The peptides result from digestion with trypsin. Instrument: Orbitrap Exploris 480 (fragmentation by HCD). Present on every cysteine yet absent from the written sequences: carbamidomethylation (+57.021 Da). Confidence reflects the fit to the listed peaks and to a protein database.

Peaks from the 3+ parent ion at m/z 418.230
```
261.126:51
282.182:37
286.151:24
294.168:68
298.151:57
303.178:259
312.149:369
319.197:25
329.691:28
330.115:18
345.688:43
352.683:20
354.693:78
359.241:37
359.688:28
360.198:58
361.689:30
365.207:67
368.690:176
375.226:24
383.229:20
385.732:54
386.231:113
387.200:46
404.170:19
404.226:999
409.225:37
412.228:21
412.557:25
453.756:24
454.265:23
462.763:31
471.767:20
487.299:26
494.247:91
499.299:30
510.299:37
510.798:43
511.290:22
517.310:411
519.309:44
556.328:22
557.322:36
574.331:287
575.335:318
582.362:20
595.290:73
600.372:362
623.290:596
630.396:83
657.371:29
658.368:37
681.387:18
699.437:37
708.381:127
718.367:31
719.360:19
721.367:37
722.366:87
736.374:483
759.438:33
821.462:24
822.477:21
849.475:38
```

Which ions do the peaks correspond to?
ion	m/z
y3 +AGR	303.178
y4 +T	404.226
y5 +I	517.310
y6 +L	630.396
y7 +E	759.438
b2 +RH	294.168
b3 +A	365.207
b4 +E	494.247
b5 +E	623.290
b5++	312.149
b6 +L	736.374
b6++	368.690
y3-NH3	286.151
y4-NH3	387.200
y5-H2O	499.299
b6-H2O	718.367
b6-H2O++	359.688
a6	708.381
p-H2O+++	412.228
p-NH3+++	412.557

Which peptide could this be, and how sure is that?
RHAEELITAGR
Probability: 99%
Competing matches: none in contention
Looks chimeric with: LM[Oxidation]SQALR [z=2] - b2 261.126, y3 359.241, y4 487.299, y5 574.331, y6 721.367